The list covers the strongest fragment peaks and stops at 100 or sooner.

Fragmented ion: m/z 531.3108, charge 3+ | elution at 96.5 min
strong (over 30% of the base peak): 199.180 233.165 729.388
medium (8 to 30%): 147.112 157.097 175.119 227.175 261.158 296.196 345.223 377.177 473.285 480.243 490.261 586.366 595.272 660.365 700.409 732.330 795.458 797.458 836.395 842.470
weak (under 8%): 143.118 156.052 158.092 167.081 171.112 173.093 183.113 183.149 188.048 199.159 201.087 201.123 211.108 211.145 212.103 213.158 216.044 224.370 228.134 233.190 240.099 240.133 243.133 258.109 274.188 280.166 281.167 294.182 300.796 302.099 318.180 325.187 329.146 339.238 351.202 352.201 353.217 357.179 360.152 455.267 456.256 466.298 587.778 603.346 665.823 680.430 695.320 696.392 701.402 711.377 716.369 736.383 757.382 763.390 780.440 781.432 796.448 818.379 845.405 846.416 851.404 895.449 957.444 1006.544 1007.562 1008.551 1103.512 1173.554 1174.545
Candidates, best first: {"PLKLEVDPNIQAVR": 0.99}
Mods: none | Formula: C71H122N20O21 | Intensity explained: 17% | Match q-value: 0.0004 | Precursor neutral mass: 1590.911 Da | Specificity: one end was not made by the enzyme
Assigned peaks: y1 = 175.119 | y2 = 274.188 | y3 = 345.223 | y4 = 473.285 | y5 = 586.366 | y6 = 700.409 | y7 = 797.458 | b2 = 211.145 | b3 = 339.238 | b6 = 680.430 | b7 = 795.458 | b9 = 1006.544 | y1-NH3 = 158.092 | y4-NH3 = 456.256 | y7-NH3 = 780.440 | y8-NH3 = 895.449 | a2 = 183.149

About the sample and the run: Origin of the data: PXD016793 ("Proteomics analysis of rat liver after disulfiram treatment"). Species of origin: Rattus norvegicus. The proteins had been digested by trypsin. Acquisition details: instrument Q Exactive, fragmentation HCD.